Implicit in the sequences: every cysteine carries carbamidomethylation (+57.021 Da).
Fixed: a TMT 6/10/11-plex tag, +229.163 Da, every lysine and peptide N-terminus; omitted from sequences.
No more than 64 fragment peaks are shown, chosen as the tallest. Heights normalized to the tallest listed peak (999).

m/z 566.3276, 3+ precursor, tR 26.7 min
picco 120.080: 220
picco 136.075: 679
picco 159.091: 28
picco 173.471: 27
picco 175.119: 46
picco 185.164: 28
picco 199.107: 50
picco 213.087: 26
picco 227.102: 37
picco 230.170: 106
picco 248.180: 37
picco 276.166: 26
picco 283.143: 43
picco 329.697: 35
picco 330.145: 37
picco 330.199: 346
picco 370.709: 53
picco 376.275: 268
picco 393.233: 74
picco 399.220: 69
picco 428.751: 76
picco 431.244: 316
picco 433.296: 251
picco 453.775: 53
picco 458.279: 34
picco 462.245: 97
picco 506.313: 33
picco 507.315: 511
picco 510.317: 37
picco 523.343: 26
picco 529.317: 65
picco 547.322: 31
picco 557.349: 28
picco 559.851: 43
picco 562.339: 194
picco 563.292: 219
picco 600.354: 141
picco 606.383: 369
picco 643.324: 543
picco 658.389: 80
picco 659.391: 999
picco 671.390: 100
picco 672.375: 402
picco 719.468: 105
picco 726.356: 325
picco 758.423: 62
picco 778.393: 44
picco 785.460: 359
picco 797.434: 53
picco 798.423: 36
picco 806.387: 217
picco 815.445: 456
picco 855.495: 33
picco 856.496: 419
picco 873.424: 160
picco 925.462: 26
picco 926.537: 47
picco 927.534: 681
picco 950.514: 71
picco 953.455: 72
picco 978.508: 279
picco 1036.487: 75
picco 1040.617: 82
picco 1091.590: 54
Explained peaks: 376.275 [y1], 507.315 [y2], 606.383 [y3], 719.468 [y4], 529.317 [b3], 600.354 [b4], 671.390 [b5], 758.423 [b6], 815.445 [b7], 978.508 [b8], 1091.590 [b9], 797.434 [b7-H2O], 950.514 [a8], 136.075 [imm. Y], 230.170 [cleaved tag]
Likeliest peptide: GELAASGYLVMK
Assignment confidence: 99%
Theoretical neutral mass: 1695.9635 Da; Precursor mass error: -1.5 ppm; Intensity explained: 31%; Cleavages seen: 9 of 11; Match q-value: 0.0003; From protein: Long-chain fatty-acid-CoA ligase-like protein (CTHT_0014850, G0S1U5); Location: 499-510; Measured neutral mass: 1695.961 Da
Probably mixed in: VEVDLAAIPEGK, charge 3, m/z 567.01; its peaks: 433.296 [y2], 458.279 [b2], 557.349 [b3], 562.339 [y3], 659.391 [y4], 672.375 [b4], 785.460 [b5], 856.496 [b6], 927.534 [b7], 1040.617 [b8]

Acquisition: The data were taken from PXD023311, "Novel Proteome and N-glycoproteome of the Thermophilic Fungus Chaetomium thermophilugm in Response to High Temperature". Sample species: Thermochaetoides thermophila. Sample conditions: strain: CGMCC 3.17990; material: mycelium; medium: CCM medium; time: 3 days growth; temperature: 30, 50 and 55 °C mixed in one TMT set; fraction: 13. Peptides were produced with trypsin as the protease. Data were collected with HCD fragmentation on Q Exactive Plus.